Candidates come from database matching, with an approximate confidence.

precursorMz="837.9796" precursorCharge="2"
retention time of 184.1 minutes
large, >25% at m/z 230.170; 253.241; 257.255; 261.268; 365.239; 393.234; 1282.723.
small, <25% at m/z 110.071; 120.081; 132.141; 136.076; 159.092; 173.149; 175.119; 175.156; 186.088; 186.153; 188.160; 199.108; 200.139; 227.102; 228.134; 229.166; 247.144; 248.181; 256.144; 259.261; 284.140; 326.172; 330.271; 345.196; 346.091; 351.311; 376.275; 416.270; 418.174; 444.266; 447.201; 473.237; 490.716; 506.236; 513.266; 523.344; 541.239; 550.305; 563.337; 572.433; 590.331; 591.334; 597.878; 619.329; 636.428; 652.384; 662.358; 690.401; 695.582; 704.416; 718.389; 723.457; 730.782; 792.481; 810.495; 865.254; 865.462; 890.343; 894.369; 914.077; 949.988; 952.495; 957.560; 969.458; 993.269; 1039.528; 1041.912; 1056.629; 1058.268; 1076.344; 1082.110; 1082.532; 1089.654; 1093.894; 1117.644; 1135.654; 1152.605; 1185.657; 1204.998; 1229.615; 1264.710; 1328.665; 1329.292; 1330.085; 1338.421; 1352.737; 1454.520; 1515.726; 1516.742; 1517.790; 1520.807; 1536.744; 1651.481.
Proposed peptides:
  [TMT6plex]-YPEVFSSLK[TMT6plex]F (confidence 0.99)
Modified residues: a TMT 6/10/11-plex tag on the N-terminus and a TMT 6/10/11-plex tag on K9 | Chemical formula: C76[13C]8H125N13[15N]2O20 | Cleavages seen: 7 of 9 | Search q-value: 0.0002 | Neutral mass: 1673.945 Da | Stretches of unproven order: P2-E3, K9-F10
Peaks accounted for: 120.081 imm F, 136.076 imm Y, 230.170 whole tag, 326.172 PEV internal, 365.239 a1, 393.234 b1, 473.237 PEVF internal, 523.344 y2, 591.334 a3, 619.329 b3, 636.428 y3, 690.401 a4, 718.389 b4, 723.457 y4, 792.481 y5-H2O, 810.495 y5, 865.462 b5, 952.495 b6, 957.560 y6, 1039.528 b7, 1056.629 y7, 1152.605 b8, 1264.710 y9-H2O, 1282.723 y9

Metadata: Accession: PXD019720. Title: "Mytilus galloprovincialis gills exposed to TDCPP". The sample derives from Mytilus galloprovincialis. Sample conditions: run type: fraction series; material: gills; mixed conditions: control, solvent control (acetone) and TDCPP 10 µg/L at 7 and 28 days; extract: high pH reversed-phase peptide fraction; fraction: fraction 7. The proteins had been digested by trypsin. Acquisition was done on LTQ Orbitrap Elite.